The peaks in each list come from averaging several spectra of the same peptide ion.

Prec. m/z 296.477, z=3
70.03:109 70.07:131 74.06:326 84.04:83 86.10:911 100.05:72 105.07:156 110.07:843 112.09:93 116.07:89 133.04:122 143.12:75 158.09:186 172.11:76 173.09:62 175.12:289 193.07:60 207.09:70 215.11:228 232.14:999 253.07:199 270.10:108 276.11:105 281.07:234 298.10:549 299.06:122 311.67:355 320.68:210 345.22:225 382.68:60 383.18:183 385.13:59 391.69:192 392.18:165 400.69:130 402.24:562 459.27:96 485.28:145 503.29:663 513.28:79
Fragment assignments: {"74.06": "imm(T)", "86.10": "imm(L/I)", "110.07": "imm(H)", "112.09": "imm(R-NH3)", "133.04": "imm(C(cam))", "158.09": "y1-NH3", "175.12": "y1", "193.07": "b3++", "215.11": "y2-NH3", "232.14": "y2", "270.10": "int. C[Carbamidomethyl]H-CO", "298.10": "int. C[Carbamidomethyl]H", "311.67": "y6-H2O++", "320.68": "y6++", "345.22": "y3", "385.13": "b3", "391.69": "y7-H2O++", "392.18": "y7-NH3++", "400.69": "y7++", "402.24": "y4", "485.28": "y5-H2O", "503.29": "y5"}
Assignment: SC[Carbamidomethyl]HTGIGR - about even, 50%; else SC[Carbamidomethyl]HTGLGR - about even, 50%
Leucine and isoleucine cannot be told apart here.

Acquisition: Origin (species): Mus musculus. For these spectra the fragmentation method was HCD.